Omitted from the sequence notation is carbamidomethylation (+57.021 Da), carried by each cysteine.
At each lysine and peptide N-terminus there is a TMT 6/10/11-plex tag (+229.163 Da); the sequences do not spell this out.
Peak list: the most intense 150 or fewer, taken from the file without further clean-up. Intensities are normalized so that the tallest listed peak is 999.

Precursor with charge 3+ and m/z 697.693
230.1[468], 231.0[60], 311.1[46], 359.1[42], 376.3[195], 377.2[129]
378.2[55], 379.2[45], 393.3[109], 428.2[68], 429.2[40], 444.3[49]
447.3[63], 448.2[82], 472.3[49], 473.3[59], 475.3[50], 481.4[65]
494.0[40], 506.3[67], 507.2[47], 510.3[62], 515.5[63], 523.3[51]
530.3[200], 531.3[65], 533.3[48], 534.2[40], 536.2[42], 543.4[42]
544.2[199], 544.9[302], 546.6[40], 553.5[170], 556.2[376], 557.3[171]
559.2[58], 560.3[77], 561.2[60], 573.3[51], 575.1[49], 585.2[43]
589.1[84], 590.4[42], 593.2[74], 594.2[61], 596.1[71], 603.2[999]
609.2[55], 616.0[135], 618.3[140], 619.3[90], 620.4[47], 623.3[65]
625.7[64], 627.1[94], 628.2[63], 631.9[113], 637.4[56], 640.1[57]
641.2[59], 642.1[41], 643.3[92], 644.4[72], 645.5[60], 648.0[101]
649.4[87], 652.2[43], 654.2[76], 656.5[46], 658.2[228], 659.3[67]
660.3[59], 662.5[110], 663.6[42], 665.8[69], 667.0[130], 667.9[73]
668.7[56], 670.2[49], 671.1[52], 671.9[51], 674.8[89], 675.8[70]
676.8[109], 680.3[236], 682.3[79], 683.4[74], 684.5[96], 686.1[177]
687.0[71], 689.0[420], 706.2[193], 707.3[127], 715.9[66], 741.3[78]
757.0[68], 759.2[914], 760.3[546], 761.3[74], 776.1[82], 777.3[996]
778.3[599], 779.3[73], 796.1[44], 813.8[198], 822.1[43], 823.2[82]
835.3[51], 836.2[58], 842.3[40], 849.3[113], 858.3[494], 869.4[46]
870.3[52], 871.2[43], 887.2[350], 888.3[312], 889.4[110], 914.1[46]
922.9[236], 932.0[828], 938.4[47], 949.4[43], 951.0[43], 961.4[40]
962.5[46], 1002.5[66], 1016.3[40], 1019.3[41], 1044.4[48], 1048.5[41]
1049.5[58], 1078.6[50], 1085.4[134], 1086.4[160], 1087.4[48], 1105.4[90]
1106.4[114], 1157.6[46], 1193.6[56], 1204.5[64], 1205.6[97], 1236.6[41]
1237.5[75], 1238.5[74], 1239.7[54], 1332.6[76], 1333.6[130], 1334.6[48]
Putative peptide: ESFLAPSSGVQPTLAM[+15.9949]PN - 99%
PTMs: oxidation on M16 | Molecular formula: C89[13C]4H148N21[15N]O30S | Calculated mass: 2090.0557 Da | Matched intensity: 36% | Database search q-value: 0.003 | Organism: Homo sapiens | Cleavage: one end was not made by the enzyme | Residues the ladder does not order: S2-F3, P6-S7, P12-L14, P17-N18
Peak annotations: y2 230.1, b1 359.1, y4 448.2, b9-H2O(2+) or y5-NH3 544.2, b9(2+) 553.5, b3 593.2, b10(2+) 603.2, b11(2+) 667.0, b4 706.2, y7 759.2, y7 13C 760.3, b5 777.3, b5 13C 778.3, b15(2+) 858.3, y8 887.2, b7 961.4, b8 1048.5, b9 1105.4, b10 1204.5, b11 1332.6

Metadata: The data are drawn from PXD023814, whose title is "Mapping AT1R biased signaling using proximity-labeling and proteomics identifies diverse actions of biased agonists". Derived from Homo sapiens. Digestion was done with trypsin. Acquired with CID fragmentation. MS2 resolution: low (0.5 m/z tolerance).